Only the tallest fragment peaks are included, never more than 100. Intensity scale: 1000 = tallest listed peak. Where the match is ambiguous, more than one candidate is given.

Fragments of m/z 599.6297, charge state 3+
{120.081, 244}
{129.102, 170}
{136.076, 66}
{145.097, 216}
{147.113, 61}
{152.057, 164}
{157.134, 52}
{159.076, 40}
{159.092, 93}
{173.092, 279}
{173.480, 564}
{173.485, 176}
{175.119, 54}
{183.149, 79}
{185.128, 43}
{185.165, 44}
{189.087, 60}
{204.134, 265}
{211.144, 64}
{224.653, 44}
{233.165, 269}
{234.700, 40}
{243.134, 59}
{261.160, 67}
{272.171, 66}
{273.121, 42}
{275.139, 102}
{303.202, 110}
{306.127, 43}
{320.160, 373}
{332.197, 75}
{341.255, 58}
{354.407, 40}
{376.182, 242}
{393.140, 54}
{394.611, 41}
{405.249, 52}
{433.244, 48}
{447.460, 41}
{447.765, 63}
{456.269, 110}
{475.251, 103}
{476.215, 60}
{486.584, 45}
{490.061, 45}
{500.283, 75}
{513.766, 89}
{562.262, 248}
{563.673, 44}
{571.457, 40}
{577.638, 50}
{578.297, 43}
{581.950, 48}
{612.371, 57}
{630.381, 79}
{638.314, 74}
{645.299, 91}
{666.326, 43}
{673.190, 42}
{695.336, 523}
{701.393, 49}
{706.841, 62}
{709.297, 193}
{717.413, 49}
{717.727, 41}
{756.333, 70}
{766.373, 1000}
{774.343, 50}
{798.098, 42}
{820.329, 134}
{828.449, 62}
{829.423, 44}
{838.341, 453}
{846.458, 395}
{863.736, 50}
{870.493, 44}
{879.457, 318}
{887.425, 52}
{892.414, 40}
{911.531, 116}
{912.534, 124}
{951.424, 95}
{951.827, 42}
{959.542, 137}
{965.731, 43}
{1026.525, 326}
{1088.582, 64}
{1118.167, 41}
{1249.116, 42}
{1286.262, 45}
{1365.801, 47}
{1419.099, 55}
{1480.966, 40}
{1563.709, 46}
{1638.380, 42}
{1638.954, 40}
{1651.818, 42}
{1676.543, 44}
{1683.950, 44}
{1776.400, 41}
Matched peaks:
mz,ion
147.113,y1
204.134,y2
376.182,y4
562.262,y5
709.297,y6
838.341,y7
951.424,y8
476.215,y8^2
341.255,b3
630.381,b6
717.413,b7
846.458,b8
959.542,b9
1088.582,b10
129.102,y1-H2O
273.121,y5-NH3^2
645.299,y6-CH4SO
774.343,y7-CH4SO
820.329,y7-H2O
887.425,y8-CH4SO
211.144,b2-NH3
612.371,b6-H2O
828.449,b8-H2O
829.423,b8-NH3
578.297,parent-CH4SO^3
159.092,Imm-W
Proposed sequence: KVLTSTSEIEM(ox)WGDGK
Match confidence: almost certain, 99%
Elemental formula: C77H125N19O28S
Theoretical neutral mass: 1795.8662 Da
Precursor error: +0.6 ppm
Bond coverage: 10 of 15
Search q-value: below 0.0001
Organism: Chlamydomonas reinhardtii
Order taken from the database: K1-L3, T4-T6, G13-D14
Likely co-fragmented peptide: TAFIAGYGDVGK, 2+, precursor 599.81. Ions: b2 173.092, y3 303.202, b3 320.160, b4 433.244, y5 475.251, y6 638.314, y7 695.336, y8 766.373, y9 879.457, y10 1026.525

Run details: Species of origin: Chlamydomonas reinhardtii. Soluble mating secretome separated by SDS-PAGE, gel slices in-gel digested with trypsin; nanoUPLC C18 reversed-phase, 3-35% acetonitrile gradient, Orbitrap Fusion DDA; Mascot search. Protease used: trypsin. The instrument was Orbitrap Fusion, and the fragmentation method was HCD.